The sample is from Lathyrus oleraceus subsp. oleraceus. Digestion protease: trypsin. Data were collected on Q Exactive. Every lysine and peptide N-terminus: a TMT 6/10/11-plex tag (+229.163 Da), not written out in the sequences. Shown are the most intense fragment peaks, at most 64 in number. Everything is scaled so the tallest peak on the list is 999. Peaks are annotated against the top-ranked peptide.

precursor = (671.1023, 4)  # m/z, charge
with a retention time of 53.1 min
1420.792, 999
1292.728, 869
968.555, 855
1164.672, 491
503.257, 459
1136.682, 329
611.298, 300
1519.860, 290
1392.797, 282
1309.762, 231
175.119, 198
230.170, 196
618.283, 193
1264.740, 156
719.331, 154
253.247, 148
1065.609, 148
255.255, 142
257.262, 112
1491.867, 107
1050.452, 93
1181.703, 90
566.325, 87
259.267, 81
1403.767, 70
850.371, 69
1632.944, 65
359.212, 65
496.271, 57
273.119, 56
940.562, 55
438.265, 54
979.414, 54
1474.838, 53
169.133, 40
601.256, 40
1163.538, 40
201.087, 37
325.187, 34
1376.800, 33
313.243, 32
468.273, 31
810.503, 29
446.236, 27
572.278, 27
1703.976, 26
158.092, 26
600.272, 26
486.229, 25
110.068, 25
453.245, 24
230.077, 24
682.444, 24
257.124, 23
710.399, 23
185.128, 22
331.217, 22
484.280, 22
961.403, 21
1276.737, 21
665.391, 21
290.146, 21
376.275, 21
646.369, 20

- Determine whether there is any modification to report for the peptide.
  No, nothing to report.

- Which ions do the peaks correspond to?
  y(1) +R 175.119, y(2) +D 290.146, y(4) +GV 446.236, y(5) +G 503.257, b(1) +E 359.212, b(2) +H 496.271, b(3) +D 611.298, b(4) +K 968.555, b(5) +P 1065.609, b(6) +V 1164.672, b(7) +Q 1292.728, b(8) +Q 1420.792, b(9) +V 1519.860, b(10) +I 1632.944, b(11) +A 1703.976, y(1)-NH3 158.092, y(2)-NH3 273.119, y(5)-NH3 486.229, y(6)-NH3 600.272, y(9)-NH3 961.403, b(8)-NH3 1403.767, a(1) 331.217, a(2) 468.273, a(4) 940.562, a(6) 1136.682, a(7) 1264.740, a(8) 1392.797, a(9) 1491.867, int. IA 185.128, int. AE 201.087, int. QQ 257.124, int. PVQ 325.187, int. PVQQ 453.245, int. KPVQ 682.444, cleaved tag 230.170

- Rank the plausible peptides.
  EHDKPVQQVIAEMTNGGVDR
Chance of being right: 90%

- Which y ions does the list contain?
  y1, y2, y4 and y5.

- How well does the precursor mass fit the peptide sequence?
  By calculation the m/z is 671.1075, which means an error of -7.7 ppm.